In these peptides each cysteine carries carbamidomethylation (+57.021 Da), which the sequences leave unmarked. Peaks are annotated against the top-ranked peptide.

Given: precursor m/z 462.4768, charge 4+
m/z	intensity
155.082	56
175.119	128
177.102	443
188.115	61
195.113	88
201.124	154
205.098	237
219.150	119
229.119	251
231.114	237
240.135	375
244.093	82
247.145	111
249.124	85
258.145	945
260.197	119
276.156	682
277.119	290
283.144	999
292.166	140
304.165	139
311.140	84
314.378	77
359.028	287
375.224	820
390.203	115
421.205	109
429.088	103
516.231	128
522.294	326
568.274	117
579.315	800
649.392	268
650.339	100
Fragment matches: 276.156 [y(2)], 375.224 [y(3)], 188.115 [y(3)++], 522.294 [y(4)], 579.315 [y(5)], 390.203 [y(7)++], 311.140 [b(2)], 568.274 [b(4)], 258.145 [y(2)-H2O], 283.144 [a(2)], 177.102 [int(GF-CO)], 201.124 [int(VE-CO)], 205.098 [int(GF)], 219.150 [int(FV-CO)], 229.119 [int(VE)], 244.093 [int(NE)], 247.145 [int(FV)], 292.166 [int(YK)], 304.165 [int(GFV)], 516.231 [int(KEEE)]
Leading candidate: FYKEEEKNEAGFVEK
Confidence: near certain, 99%
Lower-ranked matches: none
Modifications: none
Chemical formula: C84H123N19O28
Mass error: -0.2 ppm
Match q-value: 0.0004
Protein match: Phosphoglycerate kinase (THAPS_270304, B5YN92)
Protein positions: 162-176
Residues the ladder does not order: F1-Y2, K3-E4, E5-N8, E9-A10, E14-K15

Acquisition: Conditions of this sample: organism: Thalassiosira pseudonana; strain: CCMP1335; material: whole cells; treatment: cobalt added (no zinc); time: log phase; medium: EDTA-buffered trace metal seawater medium. Cleaved with trypsin. Tandem mass spectra were obtained on Q Exactive.